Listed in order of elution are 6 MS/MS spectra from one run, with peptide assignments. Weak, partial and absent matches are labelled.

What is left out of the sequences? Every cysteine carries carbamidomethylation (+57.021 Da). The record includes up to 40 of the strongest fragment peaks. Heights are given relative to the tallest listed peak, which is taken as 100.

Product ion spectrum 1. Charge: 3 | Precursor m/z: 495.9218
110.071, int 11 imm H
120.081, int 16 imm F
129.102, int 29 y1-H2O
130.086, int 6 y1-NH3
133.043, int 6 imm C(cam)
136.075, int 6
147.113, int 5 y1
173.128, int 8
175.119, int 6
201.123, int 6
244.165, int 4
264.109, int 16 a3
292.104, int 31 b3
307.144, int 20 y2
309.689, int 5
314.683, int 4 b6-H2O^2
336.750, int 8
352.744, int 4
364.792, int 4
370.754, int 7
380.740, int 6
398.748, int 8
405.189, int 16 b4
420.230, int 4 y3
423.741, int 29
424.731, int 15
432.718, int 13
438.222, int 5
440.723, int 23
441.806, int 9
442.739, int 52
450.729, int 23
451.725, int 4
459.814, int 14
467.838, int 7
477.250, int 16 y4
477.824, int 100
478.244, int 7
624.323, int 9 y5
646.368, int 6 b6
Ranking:
#1 D[-18.0106]GHIKITDFGLCK, probability 85%
#2 anything else, probability 15%
Mass error: -0.7 ppm; Share of listed intensity explained: 34%; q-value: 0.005; Precursor neutral mass: 1484.744 Da

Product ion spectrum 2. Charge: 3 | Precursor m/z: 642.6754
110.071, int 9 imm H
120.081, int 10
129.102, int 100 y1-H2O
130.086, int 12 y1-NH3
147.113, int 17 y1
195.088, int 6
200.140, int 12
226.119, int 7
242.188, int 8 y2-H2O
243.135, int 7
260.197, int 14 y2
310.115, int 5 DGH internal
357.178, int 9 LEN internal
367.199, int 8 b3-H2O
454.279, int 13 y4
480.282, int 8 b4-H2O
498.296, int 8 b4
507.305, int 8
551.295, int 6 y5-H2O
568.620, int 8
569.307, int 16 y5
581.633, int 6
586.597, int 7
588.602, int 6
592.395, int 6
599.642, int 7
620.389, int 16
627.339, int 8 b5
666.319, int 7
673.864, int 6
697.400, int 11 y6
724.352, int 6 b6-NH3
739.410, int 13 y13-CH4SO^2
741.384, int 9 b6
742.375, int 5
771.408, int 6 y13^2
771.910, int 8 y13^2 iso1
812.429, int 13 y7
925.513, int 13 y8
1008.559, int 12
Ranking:
#1 [+27.9949]-DIKLENLM[+15.9949]LDKDGHIK, probability 85%
#2 anything else, probability 15%
Mass error: +6.0 ppm; Share of listed intensity explained: 70%; Precursor neutral mass: 1925.004 Da

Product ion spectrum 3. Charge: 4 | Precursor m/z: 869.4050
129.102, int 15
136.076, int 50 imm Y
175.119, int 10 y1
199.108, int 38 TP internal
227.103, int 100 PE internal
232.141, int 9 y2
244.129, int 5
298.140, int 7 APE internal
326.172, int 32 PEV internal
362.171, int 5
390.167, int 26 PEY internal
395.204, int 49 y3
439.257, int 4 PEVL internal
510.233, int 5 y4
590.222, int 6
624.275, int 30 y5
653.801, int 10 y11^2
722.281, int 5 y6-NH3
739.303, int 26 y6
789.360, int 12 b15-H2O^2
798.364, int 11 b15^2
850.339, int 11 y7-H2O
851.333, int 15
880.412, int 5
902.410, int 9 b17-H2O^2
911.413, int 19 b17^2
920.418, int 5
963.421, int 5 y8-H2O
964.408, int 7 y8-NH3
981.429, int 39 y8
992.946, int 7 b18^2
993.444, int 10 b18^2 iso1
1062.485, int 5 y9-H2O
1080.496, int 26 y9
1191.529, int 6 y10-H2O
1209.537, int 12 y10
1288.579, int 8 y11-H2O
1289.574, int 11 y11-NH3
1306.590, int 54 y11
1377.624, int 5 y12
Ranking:
#1 EGIKD[-18.0106]GATM[+15.9949]KTFCGTPEYLAPEVLEDNDYGR, probability 20%
#2 EGIKDGATM[+15.9949]KT[-18.0106]FCGTPEYLAPEVLEDNDYGR, probability 5%
#3 EGIKDGATM[+15.9949]KTFCGT[-18.0106]PEYLAPEVLEDNDYGR, probability 5%
#4 EGIKDGAT[-18.0106]M[+15.9949]KTFCGTPEYLAPEVLEDNDYGR, probability 5%
#5 anything else, probability 65%
Precursor neutral mass: 3473.591 Da

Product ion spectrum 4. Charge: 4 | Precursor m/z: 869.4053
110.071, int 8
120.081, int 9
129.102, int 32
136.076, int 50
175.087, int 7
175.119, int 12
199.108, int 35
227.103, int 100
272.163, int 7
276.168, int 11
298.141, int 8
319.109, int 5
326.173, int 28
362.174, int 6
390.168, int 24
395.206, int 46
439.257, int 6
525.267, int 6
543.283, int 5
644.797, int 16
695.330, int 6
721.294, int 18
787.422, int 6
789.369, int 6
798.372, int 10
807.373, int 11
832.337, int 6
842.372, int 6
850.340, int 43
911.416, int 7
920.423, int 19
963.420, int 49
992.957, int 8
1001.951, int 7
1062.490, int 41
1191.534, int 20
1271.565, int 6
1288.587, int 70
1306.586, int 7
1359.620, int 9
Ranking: no reliable match
Precursor neutral mass: 3473.592 Da

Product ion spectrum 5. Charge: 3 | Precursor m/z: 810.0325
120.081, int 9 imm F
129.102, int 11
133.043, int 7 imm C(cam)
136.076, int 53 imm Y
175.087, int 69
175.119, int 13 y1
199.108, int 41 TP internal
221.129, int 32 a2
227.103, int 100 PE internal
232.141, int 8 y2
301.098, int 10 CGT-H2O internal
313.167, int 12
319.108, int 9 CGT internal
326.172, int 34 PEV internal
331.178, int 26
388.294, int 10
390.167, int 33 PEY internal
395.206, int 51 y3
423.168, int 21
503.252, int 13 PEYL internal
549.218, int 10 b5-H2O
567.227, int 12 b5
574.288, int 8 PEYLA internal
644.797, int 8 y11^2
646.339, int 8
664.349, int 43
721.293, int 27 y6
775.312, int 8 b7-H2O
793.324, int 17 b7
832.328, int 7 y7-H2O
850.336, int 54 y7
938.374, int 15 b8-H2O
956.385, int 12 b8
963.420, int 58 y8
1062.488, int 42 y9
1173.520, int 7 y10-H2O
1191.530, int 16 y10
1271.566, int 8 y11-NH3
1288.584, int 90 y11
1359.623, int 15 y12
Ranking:
#1 TFCGTPEYLAPEVLEDND[-18.0106]YGR, probability 45%
#2 TFCGTPEYLAPEVLED[-18.0106]NDYGR, probability 40%
Precursor neutral mass: 2427.076 Da

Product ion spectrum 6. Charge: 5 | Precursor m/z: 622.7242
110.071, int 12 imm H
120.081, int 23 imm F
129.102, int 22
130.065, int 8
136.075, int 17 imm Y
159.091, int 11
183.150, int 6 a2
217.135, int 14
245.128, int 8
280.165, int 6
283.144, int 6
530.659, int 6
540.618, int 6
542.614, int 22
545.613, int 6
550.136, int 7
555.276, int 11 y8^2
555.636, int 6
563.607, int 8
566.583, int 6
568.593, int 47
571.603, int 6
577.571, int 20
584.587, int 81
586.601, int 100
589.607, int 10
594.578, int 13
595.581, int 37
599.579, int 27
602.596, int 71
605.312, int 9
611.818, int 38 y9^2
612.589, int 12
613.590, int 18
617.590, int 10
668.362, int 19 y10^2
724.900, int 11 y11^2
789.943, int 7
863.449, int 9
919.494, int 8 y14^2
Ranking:
#1 LPFYNQDHEKLFELILM[+31.9898]EEIRFPR, probability 35%
#2 anything else, probability 65%
Precursor neutral mass: 3108.585 Da

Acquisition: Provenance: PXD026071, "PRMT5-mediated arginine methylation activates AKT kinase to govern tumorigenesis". The specimen is from Homo sapiens. The study asks whether arginine methylation directly regulates AKT kinase activity and identifies PRMT5-mediated symmetric dimethylation of AKT1 at R391. For mass spectrometry, HA-AKT1 was expressed in HEK293T cells, immunoprecipitated, gel-purified and digested to map the methylation site. HA-AKT1 immunoprecipitated from transfected HEK293T cells, SDS-PAGE band excised, trypsin digested; EASY nLC 1200, C18 50 cm column, 180 min gradient; Orbitrap Fusion Lumos DDA with HCD; MaxQuant search. Conditions of this sample: strain: HEK293T; material: cells; genotype: HA-AKT1 overexpression; time: 48 h post transfection; extract: HA immunoprecipitation, AKT1 gel band. Proteolysis: trypsin. MS2 spectra: HCD, acquired on Orbitrap Fusion Lumos.